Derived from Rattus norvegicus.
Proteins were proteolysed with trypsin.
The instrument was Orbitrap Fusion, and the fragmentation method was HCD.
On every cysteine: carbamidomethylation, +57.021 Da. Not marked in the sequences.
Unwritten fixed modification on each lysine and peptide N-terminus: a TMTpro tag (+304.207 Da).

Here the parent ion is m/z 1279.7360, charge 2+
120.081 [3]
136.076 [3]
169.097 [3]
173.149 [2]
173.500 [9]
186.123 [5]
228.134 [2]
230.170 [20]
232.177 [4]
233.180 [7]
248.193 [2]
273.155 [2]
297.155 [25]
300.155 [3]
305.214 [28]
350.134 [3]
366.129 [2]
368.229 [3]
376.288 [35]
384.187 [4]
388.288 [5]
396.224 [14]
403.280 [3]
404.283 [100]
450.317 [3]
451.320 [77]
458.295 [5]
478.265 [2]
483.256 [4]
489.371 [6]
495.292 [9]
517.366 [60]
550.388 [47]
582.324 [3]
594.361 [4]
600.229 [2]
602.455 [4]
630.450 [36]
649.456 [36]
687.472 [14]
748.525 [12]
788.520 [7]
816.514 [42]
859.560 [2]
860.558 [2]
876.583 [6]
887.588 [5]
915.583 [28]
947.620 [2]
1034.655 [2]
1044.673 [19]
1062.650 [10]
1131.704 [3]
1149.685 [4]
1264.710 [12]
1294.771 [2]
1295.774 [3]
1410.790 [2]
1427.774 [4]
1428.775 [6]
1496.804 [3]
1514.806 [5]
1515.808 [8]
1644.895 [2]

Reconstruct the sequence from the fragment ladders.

Converting the precursor at m/z 1279.7360 (2+) to neutral mass gives 2557.457 Da.

y series, reading in from the C-terminus, initial value water plus a proton (19.018):
y1 451.320: +432.302 = K(+304.21)
y2 550.388: +99.068 = V
y3 649.456: +99.068 = V
y4 748.525: +99.069 = V
y5 876.583: +128.058 = Q
y6 947.620: +71.037 = A
y7 1044.673: +97.053 = P
y8 1131.704: +87.031 = S
y9 1294.771: +163.067 = Y
Delta mass, final y ion to intact peptide (MH+): 1263.69 = a stretch of undetermined residues

The b ladder begins at 1.007 (a proton) and is read from the N-terminus:
b1 404.283: +403.276 = V with the terminal +304.21
b2 517.366: +113.083 = L/I
b3 630.450: +113.084 = L/I
b4 687.472: +57.022 = G
b5 816.514: +129.042 = E
b6 915.583: +99.069 = V
b7 1062.650: +147.067 = F
b8 1149.685: +87.035 = S
b9 1264.710: +115.025 = D
b10 1427.774: +163.064 = Y
b11 1514.806: +87.032 = S

Record: peptide VILGEVFSDYSPAQVVVK, matched; mass 2557.465 Da, calculated. Caveat: nothing in these steps tells L from I.

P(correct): 0.99
Peak labels: 451.320: y1 +K, 550.388: y2 +V, 649.456: y3 +V, 748.525: y4 +V, 876.583: y5 +Q, 947.620: y6 +A, 1044.673: y7 +P, 1131.704: y8 +S, 1294.771: y9 +Y, 404.283: b1 +V, 517.366: b2 +I, 630.450: b3 +L, 687.472: b4 +G, 816.514: b5 +E, 915.583: b6 +V, 1062.650: b7 +F, 1149.685: b8 +S, 1264.710: b9 +D, 1427.774: b10 +Y, 1514.806: b11 +S, 859.560: y5-NH3, 376.288: a1, 489.371: a2, 602.455: a3, 788.520: a5, 887.588: a6, 1034.655: a7, 169.097: int PA, 228.134: int QV, 297.155: int PAQ, 300.155: int LGE, 350.134: int FSD, 366.129: int SDY, 384.187: int SPAQ, 396.224: int PAQV, 495.292: int PAQVV, 594.361: int PAQVVV, 120.081: imm. F, 136.076: imm. Y, 305.214: whole tag, 860.558: y5-NH3 13C, 1295.774: y9 13C, 1428.775: b10 13C, 1515.808: b11 13C